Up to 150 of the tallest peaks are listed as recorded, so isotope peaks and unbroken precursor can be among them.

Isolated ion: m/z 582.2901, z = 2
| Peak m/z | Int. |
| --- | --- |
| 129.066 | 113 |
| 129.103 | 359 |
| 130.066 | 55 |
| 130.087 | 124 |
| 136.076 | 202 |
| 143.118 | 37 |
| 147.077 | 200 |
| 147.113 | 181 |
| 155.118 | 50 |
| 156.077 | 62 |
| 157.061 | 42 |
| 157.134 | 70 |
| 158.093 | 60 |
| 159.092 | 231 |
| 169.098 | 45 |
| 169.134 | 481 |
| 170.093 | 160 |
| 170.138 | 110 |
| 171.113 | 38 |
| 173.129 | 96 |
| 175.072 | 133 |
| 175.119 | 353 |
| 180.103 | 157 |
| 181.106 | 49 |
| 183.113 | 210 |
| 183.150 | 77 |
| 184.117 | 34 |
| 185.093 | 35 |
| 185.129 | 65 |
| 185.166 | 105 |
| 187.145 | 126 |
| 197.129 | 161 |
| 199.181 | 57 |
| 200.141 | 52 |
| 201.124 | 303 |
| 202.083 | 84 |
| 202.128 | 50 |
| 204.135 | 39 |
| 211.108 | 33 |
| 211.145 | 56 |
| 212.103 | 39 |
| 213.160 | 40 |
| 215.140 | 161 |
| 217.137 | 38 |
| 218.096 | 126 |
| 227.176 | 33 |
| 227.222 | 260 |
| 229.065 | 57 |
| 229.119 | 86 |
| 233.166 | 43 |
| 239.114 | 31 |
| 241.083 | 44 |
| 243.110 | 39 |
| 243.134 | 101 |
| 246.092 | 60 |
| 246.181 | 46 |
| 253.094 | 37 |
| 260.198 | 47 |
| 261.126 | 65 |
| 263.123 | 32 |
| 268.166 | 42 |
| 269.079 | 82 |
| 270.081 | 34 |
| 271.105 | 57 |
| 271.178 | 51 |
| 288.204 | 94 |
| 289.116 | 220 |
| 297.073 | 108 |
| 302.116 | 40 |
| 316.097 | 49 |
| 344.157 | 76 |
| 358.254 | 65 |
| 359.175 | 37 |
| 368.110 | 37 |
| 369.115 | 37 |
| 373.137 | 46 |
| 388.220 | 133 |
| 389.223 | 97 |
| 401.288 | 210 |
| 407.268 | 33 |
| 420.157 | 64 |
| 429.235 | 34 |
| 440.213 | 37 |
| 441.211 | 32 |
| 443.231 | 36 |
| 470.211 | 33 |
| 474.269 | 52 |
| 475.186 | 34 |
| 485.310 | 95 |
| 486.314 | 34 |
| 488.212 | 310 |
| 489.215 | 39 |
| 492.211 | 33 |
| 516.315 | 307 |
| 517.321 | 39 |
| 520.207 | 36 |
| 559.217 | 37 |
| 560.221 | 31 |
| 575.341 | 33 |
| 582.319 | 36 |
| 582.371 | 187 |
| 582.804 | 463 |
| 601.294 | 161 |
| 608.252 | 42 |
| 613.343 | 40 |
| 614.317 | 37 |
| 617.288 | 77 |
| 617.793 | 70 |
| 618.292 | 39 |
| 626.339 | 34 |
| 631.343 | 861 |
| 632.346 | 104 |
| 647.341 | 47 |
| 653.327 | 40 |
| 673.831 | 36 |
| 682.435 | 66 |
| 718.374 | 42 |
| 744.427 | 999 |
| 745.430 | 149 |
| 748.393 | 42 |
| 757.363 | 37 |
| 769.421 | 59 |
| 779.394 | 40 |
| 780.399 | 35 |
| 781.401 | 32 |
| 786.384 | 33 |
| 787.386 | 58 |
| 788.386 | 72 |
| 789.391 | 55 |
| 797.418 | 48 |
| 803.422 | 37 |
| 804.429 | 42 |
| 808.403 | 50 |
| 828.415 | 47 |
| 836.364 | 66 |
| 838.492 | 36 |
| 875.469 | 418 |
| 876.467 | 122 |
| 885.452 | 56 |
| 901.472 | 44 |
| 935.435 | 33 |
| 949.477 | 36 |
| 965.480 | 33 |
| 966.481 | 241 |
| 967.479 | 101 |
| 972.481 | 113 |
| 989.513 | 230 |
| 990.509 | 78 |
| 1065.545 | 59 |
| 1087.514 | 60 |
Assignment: SSNMLDDILR
Confidence in the match: 0.99
Next best: none found
Mods: none | Monoisotopic mass: 1162.5652 Da | Explained intensity: 33% | Cleavages seen: 8 of 9 | Protein match: Fgg protein (fgg, Q7ZVG7) | Position in protein: 106-115 | Measured neutral mass: 1162.566 Da | Stretches of unproven order: none
Peak identities:
147.08: a2
157.06: b2-H2O
158.09: y1-NH3
175.07: b2
175.12: y1
271.11: b3-H2O
271.18: y2-NH3
288.20: y2
289.12: b3
359.18: internal-NML
401.29: y3
420.16: b4
429.24: y7-H2O++
475.19: internal-MLDD
516.32: y4
517.32: y4 M+1
614.32: y5-NH3
631.34: y5
632.35: y5 M+1
744.43: y6
745.43: y6 M+1
875.47: y7
876.47: y7 M+1
972.48: y8-NH3
989.51: y8
990.51: y8 M+1

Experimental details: Sample from Danio rerio. The protease used was trypsin. Which fragmentation method? HCD.